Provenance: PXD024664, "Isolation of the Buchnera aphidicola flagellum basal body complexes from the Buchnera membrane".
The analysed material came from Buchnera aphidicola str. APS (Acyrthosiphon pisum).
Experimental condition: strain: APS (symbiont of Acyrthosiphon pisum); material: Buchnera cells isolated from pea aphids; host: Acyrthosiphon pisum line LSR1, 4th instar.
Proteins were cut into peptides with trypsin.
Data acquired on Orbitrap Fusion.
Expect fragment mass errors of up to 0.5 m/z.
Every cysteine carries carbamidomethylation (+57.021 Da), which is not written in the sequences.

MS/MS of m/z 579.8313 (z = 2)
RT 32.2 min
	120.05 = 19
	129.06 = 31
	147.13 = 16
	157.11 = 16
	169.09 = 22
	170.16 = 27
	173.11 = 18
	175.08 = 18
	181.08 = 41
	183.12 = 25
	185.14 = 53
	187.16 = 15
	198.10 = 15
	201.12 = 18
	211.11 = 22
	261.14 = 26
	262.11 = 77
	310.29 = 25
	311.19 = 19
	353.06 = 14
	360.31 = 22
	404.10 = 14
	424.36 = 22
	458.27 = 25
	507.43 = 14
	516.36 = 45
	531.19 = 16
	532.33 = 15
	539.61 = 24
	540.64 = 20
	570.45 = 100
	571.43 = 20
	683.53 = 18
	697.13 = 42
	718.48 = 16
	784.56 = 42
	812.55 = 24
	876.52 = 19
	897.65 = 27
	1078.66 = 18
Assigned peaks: 129.06 y1-H2O | 147.13 y1 | 261.14 y2 | 262.11 b2 | 360.31 y3 | 458.27 b4-H2O | 570.45 y5 | 571.43 y5 isotope | 683.53 y6 | 784.56 y7 | 897.65 y8
Ranking: {"NM(ox)ITIPLVNK": 0.99}
Modified residues: oxidation on M2 | Theoretical neutral mass: 1157.6478 Da | Matched intensity: 38% | Bonds covered: 7 of 9 | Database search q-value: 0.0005 | Protein: Small ribosomal subunit protein uS5 (rpsE, P57574) | Residues: 71-80